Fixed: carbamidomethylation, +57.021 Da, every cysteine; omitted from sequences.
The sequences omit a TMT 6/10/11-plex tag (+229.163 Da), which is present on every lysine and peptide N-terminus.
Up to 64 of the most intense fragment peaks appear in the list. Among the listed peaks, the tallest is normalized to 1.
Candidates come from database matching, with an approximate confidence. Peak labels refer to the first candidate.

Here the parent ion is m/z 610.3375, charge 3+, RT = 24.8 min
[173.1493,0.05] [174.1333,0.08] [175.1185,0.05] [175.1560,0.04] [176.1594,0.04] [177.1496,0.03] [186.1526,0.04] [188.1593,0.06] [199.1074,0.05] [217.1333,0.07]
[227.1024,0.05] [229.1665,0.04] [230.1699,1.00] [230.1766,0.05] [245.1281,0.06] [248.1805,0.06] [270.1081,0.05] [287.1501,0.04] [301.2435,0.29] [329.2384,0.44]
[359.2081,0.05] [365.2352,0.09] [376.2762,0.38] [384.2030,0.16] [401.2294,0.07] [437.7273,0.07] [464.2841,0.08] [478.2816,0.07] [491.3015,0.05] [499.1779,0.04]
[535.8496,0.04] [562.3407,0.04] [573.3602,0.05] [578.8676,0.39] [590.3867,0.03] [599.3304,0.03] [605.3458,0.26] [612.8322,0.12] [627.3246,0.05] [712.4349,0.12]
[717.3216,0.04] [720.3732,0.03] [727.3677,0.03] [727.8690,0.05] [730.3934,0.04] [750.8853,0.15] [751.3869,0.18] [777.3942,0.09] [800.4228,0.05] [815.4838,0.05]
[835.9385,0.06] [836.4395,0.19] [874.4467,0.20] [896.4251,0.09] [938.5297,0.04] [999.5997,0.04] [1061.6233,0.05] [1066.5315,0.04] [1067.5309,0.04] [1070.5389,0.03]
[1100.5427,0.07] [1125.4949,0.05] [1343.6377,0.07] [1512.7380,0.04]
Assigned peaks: y1 +K (376.2762); y2 +D (491.3015); y4 +GG (605.3458); y5 +D (720.3732); y6 +G (777.3942); y7 +P (874.4467); y7^2+ (437.7273); y9 +PE (1100.5427); y12^2+ +PFR (750.8853); b1 +V (329.2384); b3 +PF (573.3602); b4^2+ +R (365.2352); b6^2+ +PE (478.2816); b9^2+ +PGD (612.8322); b12^2+ +GGD (727.3677); b4-NH3 (712.4349); b6-NH3 (938.5297); a1 (301.2435); int. PGD (270.1081); int. PFR (401.2294); int. PGDGGD (499.1779); int. PFRPE (627.3246); cleaved tag (230.1699); b12^2+ iso1 (727.8690); y12^2+ iso1 (751.3869)
Proposed peptide: VPFRPEPGDGGDK
Assignment confidence: confident
Other candidates: none
Modifications: only the fixed ones; Chemical formula: C76[13C]8H131N19[15N]2O24; Mass error: +1.2 ppm; Matched intensity: 62%; Bonds covered: 9 of 12; Precursor neutral mass: 1827.991 Da; Stretches of unproven order: P2-F3, P5-E6

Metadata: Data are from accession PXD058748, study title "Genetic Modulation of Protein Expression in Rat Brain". The sample comes from Rattus norvegicus. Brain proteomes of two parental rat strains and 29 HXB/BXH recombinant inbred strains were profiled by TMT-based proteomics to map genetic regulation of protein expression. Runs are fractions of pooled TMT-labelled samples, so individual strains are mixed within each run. Sample details: material: whole brain. Enzyme: trypsin. Fragmentation by HCD; spectra measured on Orbitrap Fusion.